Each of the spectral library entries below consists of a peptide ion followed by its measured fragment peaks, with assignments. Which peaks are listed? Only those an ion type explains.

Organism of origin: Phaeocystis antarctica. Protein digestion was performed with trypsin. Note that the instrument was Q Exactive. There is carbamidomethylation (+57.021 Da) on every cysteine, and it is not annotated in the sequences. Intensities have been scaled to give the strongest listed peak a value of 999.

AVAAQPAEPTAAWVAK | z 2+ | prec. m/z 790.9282
129.10, 385 (y1-H2O);
130.09, 107 (y1-NH3);
143.12, 380 (a2);
147.11, 103 (y1);
171.11, 606 (b2);
200.14, 55 (y2-H2O);
201.12, 59 (y2-NH3);
242.15, 797 (b3);
270.15, 62 (PTA internal);
271.14, 392 (AAQ internal);
285.19, 96 (a4);
297.16, 77 (AQP internal);
298.14, 218 (PAE internal);
313.19, 346 (b4);
503.29, 84 (y4);
570.81, 74 (y11^2+);
574.33, 128 (y5);
626.33, 292 (y12-NH3^2+);
843.47, 441 (y8);
972.51, 88 (y9);
1140.60, 999 (y11)
Probability correct: 99%

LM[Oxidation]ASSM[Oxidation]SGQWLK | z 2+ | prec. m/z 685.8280
101.07, 242 (immonium Q);
129.10, 999 (y1-H2O);
130.09, 516 (y1-NH3);
147.11, 870 (y1);
159.09, 189 (immonium W);
197.13, 441 (b2-CH4SO);
260.20, 188 (y2);
261.13, 621 (b2);
332.16, 166 (b3);
446.28, 539 (y3);
718.39, 160 (y6);
952.45, 125 (y8);
1039.48, 206 (y9);
1110.53, 309 (y10)
Probability correct: 99%

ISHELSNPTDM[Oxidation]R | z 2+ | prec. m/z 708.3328
110.07, 999 (immonium H);
173.13, 151 (a2);
175.12, 255 (y1);
201.12, 155 (b2);
225.10, 288 (SH internal);
258.16, 831 (y2-CH4SO);
267.11, 501 (HE internal);
320.17, 244 (b3-H2O);
322.16, 861 (y2);
338.18, 264 (b3);
354.14, 232 (SHE internal);
467.22, 483 (b4);
571.28, 515 (y5-CH4SO);
576.27, 250 (y10-CH4SO^2+);
608.27, 714 (y10^2+);
635.28, 233 (y5);
772.36, 705 (y7-CH4SO);
836.35, 515 (y7);
885.44, 211 (y8-CH4SO);
949.44, 240 (y8);
1014.48, 544 (y9-CH4SO);
1078.47, 253 (y9)
Probability correct: 99%